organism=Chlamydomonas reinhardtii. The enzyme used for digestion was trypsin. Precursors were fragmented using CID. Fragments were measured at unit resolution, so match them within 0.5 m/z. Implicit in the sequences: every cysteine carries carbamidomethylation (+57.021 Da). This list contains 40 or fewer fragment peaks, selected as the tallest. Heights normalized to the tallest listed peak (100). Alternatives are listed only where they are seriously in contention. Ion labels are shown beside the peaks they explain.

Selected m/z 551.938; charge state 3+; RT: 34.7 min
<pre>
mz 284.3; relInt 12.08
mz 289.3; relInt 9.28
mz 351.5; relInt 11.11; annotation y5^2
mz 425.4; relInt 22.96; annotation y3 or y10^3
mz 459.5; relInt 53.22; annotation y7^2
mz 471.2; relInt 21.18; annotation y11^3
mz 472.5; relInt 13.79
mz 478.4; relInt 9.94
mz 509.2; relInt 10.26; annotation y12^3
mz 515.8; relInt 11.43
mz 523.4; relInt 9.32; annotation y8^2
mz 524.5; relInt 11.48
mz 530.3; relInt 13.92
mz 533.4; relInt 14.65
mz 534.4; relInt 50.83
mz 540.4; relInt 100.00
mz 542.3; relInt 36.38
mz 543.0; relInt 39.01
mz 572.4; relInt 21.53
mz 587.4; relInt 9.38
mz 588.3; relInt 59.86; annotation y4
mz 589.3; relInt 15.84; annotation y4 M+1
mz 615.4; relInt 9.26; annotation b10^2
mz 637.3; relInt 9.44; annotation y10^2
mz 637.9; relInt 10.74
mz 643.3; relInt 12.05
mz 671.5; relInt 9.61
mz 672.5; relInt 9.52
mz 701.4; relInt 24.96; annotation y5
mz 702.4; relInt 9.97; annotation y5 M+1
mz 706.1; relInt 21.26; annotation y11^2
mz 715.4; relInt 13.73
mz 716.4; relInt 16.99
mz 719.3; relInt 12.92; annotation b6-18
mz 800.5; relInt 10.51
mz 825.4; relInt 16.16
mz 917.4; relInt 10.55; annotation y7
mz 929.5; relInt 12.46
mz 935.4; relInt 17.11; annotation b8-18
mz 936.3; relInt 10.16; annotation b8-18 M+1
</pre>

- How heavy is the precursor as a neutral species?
  A neutral mass of 1652.792 Da follows from (m/z − 1.00728) × 3.

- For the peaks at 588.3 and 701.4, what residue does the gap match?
  gap=113.1; residue=leucine or isoleucine (L/I); residue mass=113.1

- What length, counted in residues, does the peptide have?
  Residue count: 13.

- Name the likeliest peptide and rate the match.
  * ENHDLQSEIYHLR	almost certain, 99%